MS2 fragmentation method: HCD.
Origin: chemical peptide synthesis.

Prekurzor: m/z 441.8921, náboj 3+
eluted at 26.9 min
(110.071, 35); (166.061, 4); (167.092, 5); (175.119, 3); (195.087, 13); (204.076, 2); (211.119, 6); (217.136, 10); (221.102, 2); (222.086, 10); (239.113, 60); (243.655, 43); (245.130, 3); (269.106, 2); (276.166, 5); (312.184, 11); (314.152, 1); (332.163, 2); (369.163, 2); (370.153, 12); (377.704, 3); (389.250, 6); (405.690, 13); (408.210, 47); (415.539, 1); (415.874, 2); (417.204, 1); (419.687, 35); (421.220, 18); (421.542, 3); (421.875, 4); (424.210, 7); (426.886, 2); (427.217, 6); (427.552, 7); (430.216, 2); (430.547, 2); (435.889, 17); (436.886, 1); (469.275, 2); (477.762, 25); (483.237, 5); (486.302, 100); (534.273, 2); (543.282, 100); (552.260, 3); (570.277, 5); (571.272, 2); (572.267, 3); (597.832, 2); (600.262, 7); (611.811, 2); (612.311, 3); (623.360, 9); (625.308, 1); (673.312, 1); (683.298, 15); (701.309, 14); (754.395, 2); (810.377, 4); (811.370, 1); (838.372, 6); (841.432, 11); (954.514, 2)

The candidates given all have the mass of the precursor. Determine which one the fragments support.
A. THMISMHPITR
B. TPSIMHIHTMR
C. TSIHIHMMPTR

(A)

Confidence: high, 99%
Matched peaks: 110.071 = imm H, 175.119 = y1, 211.119 = a2, 217.136 = internal-MI-CO, 221.102 = b2-H2O, 239.113 = b2, 243.655 = y4++, 245.130 = internal-MI, 269.106 = internal-HM, 276.166 = y2, 312.184 = y5++, 314.152 = internal-MIS-H2O, 332.163 = internal-MIS, 370.153 = b3, 377.704 = y6++, 389.250 = y3, 408.210 = y10+++, 419.687 = b7++, 421.220 = y7++, 435.889 = prec-H2O+++, 469.275 = y4-NH3, 477.762 = y8++, 483.237 = b4, 486.302 = y4, 534.273 = y9-H2O++, 543.282 = y9++, 552.260 = b5-H2O, 611.811 = y10++, 612.311 = y10++ iso1, 623.360 = y5, 673.312 = a6, 683.298 = b6-H2O, 701.309 = b6, 754.395 = y6, 810.377 = a7, 838.372 = b7, 841.432 = y7, 954.514 = y8